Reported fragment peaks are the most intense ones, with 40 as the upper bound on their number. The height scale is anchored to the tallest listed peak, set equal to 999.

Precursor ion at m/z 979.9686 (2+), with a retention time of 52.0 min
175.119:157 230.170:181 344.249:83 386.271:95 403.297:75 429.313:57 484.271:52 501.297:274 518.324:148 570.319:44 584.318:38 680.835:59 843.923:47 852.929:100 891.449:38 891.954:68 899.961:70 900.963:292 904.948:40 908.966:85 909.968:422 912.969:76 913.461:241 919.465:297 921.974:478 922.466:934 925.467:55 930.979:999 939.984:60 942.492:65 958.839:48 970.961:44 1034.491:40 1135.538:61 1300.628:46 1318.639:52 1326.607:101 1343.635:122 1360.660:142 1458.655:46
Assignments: 175.12: y1 +R, 584.32: y4 +YVF, 919.47: y7 +TFS, 1034.49: y8 +D, 1135.54: y9 +T, 386.27: b1 +(tmt)-R, 501.30: b2 +D, 1360.66: y11-98, 680.84: y11-98^2, 484.27: b2-17, 570.32: b3-98, 942.49: b6-98, 843.92: b12-98^2, 930.98: prec-98^2, 970.96: prec-18^2, 230.17: whole tag
Leading candidate: (tmt)-RDS(ph)RTDTFSYVFR
How sure: 95%
Other possibilities: (tmt)-RDSRT(ph)DTFSYVFR (prob. 5%)
Positional isomers that this scan does not fully resolve.
Modifications: a TMT 6/10/11-plex tag on the N-terminus and phosphorylation on S3; Precursor mass error: -1.2 ppm; Explained intensity: 41%; Cleavages seen: 7 of 12; From protein: Obscurin (Obscn, A2AAJ9); Position in protein: 6885-6897; Precursor neutral mass: 1957.923 Da

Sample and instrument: Derived from Mus musculus. Experimental condition: strain: C57BL/6J; material: quadriceps muscle; extract: TiO2 phosphopeptide enrichment (acetyl-lysine flow-through); sex: female; mixed groups: young, aged, aged + Corylin, pooled reference. Cleavage enzyme: trypsin. Data were collected on Orbitrap Fusion Lumos.